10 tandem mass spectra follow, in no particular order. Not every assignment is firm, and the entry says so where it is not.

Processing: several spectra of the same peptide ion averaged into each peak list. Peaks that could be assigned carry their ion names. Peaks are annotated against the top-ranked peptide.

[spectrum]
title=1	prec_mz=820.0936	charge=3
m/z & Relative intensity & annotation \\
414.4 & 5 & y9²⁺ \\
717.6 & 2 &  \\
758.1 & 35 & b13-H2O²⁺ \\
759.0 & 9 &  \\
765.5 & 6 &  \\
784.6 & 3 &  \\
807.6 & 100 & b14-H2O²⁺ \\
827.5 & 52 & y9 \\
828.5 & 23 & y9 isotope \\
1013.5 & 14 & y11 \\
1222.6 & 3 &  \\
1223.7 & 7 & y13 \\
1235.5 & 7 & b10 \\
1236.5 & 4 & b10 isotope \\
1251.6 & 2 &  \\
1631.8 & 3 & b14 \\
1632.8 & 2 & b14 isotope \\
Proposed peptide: [iTRAQ4plex]-RGMDVVDM[Oxidation]GNPLSVPVGGATLGR [less likely]; [iTRAQ4plex]-RGM[Oxidation]DVVDMGNPLSVPVGGATLGR [less likely]

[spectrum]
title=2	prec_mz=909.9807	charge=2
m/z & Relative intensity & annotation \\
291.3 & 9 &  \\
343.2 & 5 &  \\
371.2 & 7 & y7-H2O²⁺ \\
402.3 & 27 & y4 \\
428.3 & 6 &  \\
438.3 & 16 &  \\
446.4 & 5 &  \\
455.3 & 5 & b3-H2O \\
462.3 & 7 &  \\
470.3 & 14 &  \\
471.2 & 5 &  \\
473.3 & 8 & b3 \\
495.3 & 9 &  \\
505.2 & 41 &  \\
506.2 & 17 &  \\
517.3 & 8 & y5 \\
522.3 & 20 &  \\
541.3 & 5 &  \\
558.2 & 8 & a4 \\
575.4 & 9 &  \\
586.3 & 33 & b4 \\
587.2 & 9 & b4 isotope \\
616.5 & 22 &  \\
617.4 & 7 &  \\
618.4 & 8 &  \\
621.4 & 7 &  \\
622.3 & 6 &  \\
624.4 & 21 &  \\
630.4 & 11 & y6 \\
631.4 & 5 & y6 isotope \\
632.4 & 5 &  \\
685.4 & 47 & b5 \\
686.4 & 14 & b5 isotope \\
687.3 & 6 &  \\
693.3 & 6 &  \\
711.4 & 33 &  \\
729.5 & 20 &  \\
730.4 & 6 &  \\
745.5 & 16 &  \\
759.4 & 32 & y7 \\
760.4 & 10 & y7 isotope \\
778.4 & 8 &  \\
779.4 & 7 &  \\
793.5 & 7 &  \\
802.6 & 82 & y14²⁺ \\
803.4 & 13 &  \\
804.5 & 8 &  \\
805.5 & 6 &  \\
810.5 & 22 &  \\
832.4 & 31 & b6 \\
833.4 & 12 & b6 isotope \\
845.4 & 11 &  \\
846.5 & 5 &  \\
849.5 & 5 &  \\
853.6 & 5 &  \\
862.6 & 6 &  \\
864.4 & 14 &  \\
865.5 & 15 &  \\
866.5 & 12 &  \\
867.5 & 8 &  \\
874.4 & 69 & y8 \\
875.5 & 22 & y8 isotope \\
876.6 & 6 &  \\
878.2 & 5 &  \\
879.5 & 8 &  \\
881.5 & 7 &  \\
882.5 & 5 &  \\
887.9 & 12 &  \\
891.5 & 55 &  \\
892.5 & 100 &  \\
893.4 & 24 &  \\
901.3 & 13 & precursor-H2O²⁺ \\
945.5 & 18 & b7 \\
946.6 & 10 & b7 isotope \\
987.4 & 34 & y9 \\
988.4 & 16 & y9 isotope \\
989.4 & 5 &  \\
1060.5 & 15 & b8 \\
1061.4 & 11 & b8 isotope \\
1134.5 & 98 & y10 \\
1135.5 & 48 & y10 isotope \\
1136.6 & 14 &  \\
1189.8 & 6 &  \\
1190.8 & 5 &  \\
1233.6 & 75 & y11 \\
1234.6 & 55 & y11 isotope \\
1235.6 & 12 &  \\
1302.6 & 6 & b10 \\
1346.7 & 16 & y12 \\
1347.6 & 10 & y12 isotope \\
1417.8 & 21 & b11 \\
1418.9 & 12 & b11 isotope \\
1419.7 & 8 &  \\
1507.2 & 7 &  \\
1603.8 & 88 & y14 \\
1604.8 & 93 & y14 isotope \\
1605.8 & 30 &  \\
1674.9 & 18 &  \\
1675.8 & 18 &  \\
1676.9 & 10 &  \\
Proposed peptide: [iTRAQ4plex]-APC[Carbamidomethyl]IVFIDEIDAVGR [almost certain]
Explained intensity: 56%
Bond coverage: 10 of 14

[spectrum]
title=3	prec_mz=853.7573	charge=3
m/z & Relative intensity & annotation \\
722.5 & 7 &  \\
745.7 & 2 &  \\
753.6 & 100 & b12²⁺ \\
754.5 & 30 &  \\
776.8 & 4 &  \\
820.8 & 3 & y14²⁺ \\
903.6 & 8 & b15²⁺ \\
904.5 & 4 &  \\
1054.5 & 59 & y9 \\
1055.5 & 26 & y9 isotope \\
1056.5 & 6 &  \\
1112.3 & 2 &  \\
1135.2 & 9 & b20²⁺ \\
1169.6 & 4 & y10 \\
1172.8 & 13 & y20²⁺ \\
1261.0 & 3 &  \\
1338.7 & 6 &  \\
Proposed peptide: [iTRAQ4plex]-AMPNTLM[Oxidation]FRPADGNETAGAYK[iTRAQ4plex] [about even]; [iTRAQ4plex]-AM[Oxidation]PNTLMFRPADGNETAGAYK[iTRAQ4plex] [less likely]
Species: Arabidopsis thaliana

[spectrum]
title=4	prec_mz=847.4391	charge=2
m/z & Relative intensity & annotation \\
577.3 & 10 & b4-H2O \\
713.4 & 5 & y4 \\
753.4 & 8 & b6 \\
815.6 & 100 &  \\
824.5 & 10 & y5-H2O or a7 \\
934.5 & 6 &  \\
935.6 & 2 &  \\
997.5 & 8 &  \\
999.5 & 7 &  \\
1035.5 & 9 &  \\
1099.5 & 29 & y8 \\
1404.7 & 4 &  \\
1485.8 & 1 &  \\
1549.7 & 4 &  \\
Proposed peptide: [iTRAQ4plex]-SYTVTGVEM[Oxidation]FQK[iTRAQ4plex] [highly likely]
Explained intensity: 31%
Bond coverage: 3 of 11
Species: Arabidopsis thaliana

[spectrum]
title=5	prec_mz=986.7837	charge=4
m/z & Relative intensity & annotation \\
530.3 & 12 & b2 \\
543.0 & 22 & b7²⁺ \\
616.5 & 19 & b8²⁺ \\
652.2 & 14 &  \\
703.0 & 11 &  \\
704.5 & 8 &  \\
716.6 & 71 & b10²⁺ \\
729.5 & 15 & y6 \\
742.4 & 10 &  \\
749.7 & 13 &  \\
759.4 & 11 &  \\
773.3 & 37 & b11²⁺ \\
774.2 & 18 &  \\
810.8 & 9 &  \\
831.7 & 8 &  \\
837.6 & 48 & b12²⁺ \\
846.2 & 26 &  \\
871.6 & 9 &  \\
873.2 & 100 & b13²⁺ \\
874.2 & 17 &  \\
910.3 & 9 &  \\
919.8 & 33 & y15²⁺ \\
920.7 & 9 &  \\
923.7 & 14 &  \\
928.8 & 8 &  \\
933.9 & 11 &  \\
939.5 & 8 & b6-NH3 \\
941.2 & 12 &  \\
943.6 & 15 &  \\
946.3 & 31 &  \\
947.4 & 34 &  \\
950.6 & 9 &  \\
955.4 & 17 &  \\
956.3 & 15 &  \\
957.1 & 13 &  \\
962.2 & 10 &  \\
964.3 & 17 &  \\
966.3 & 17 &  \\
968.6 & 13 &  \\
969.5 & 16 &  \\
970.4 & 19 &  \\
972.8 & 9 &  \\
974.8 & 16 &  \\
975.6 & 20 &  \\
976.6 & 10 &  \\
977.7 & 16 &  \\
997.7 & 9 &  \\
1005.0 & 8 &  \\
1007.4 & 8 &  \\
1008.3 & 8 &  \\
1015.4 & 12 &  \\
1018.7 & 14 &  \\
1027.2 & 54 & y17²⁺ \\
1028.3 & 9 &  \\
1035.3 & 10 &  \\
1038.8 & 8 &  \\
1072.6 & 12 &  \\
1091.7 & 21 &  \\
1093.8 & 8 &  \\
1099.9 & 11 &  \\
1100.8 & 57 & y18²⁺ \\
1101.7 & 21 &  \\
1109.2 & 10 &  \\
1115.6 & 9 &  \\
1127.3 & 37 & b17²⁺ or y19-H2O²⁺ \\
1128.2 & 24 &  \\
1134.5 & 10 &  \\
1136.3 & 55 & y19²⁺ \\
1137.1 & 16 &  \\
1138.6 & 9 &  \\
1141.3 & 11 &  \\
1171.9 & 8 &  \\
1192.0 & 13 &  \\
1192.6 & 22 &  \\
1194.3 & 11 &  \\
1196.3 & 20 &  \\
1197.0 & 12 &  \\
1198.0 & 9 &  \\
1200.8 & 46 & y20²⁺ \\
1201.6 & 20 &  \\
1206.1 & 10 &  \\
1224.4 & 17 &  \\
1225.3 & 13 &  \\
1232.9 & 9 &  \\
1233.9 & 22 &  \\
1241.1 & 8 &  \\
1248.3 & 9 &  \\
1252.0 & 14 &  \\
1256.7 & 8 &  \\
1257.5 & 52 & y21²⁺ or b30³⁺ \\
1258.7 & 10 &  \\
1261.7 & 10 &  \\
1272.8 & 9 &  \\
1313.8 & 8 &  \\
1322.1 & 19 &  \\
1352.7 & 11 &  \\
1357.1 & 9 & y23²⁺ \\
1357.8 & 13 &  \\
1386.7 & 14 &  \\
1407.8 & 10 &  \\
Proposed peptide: [iTRAQ4plex]-LK[iTRAQ4plex]LELAQFAELEAFSQFSSDLDK[iTRAQ4plex]ATQNQLAR [almost certain]
Explained intensity: 38%
Bond coverage: 10 of 30
Species: Arabidopsis thaliana

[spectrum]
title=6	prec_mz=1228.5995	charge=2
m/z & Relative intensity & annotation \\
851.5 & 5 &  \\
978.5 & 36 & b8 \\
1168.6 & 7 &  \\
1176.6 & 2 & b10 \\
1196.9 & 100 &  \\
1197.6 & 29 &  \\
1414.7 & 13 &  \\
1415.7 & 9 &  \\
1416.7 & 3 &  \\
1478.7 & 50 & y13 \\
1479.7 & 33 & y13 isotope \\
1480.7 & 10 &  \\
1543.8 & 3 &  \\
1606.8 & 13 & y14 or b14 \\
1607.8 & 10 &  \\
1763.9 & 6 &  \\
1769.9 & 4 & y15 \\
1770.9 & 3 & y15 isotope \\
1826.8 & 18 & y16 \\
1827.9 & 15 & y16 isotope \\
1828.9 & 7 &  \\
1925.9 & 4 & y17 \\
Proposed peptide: [iTRAQ4plex]-MPSAVGYQPTLSTEM[Oxidation]GTLQER [highly likely]
Explained intensity: 47%
Bond coverage: 5 of 20
Species: Arabidopsis thaliana

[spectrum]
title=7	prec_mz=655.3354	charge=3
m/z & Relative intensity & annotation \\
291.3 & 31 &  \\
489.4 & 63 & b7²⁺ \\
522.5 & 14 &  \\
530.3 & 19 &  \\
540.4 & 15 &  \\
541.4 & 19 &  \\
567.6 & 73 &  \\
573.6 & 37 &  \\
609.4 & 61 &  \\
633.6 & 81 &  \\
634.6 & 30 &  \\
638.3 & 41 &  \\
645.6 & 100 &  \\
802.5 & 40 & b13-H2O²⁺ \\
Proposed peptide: [iTRAQ4plex]-GIDRDFEPVLSM[Oxidation]TPLN [about even]

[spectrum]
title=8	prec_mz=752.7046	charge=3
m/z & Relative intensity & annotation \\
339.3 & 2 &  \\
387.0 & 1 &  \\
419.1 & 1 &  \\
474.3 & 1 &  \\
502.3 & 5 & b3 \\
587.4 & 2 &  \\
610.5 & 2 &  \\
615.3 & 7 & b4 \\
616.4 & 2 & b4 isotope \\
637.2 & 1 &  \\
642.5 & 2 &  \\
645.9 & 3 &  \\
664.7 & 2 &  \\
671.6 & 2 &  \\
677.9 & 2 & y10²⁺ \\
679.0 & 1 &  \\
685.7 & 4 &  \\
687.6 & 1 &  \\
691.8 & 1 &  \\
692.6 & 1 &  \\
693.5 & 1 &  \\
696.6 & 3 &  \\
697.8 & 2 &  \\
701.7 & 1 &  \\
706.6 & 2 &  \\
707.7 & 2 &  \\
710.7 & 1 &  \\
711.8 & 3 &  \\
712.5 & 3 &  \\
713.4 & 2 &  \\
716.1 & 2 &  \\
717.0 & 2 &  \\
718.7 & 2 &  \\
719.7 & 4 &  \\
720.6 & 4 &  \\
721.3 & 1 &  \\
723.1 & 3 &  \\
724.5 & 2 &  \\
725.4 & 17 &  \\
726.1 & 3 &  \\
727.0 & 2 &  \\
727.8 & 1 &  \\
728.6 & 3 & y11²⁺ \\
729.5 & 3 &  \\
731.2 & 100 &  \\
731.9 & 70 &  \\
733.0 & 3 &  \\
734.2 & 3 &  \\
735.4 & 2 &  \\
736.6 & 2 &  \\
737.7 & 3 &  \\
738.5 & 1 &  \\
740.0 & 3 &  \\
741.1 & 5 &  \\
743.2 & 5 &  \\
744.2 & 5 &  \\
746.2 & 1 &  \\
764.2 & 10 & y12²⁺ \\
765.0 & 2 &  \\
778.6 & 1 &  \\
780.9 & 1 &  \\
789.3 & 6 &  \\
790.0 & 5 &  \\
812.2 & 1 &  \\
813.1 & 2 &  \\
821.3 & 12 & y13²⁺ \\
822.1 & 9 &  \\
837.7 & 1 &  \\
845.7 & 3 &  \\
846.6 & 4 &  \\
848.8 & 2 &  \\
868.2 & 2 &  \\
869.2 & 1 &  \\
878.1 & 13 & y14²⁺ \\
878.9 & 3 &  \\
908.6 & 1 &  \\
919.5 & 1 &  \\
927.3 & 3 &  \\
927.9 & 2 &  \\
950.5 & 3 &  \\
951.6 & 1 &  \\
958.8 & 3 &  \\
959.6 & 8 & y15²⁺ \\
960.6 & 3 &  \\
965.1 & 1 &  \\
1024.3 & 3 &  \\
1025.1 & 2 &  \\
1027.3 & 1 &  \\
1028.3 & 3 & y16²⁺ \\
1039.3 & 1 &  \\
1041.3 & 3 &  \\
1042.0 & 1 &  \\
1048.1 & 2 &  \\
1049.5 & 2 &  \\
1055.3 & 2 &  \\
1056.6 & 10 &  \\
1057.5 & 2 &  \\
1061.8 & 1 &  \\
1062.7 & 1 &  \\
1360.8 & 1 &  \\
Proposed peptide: [iTRAQ4plex]-GHYLN[Deamidated]ATAGTC[Carbamidomethyl]EEM[Oxidation]IK[iTRAQ4plex]R [almost certain]
Explained intensity: 14%
Bond coverage: 7 of 16

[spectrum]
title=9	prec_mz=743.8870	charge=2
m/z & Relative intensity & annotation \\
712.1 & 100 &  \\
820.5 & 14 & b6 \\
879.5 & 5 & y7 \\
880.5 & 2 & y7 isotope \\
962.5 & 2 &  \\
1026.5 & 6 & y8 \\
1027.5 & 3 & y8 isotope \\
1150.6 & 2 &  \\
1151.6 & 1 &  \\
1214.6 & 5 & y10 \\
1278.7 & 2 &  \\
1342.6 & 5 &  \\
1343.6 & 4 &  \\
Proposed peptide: [iTRAQ4plex]-QGMFVIPFM[Oxidation]TR [highly likely]
Explained intensity: 24%
Bond coverage: 4 of 10
Species: Arabidopsis thaliana

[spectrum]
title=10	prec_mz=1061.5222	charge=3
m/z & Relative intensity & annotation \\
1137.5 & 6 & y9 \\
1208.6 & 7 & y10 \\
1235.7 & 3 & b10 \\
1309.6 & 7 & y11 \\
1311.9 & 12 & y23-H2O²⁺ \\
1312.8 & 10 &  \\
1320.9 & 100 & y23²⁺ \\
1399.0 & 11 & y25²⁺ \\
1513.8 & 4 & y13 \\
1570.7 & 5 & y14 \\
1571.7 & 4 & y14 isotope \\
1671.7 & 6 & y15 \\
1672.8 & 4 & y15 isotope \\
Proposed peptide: [iTRAQ4plex]-ELGVPIVMHDYLTGGFTANTSLSHYC[Carbamidomethyl]R [highly likely]
Explained intensity: 94%
Bond coverage: 9 of 26
Species: Arabidopsis thaliana

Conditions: Sampled organism(s): Arabidopsis thaliana. Fragmentation method: CID. Fragment tolerance: 0.5 m/z.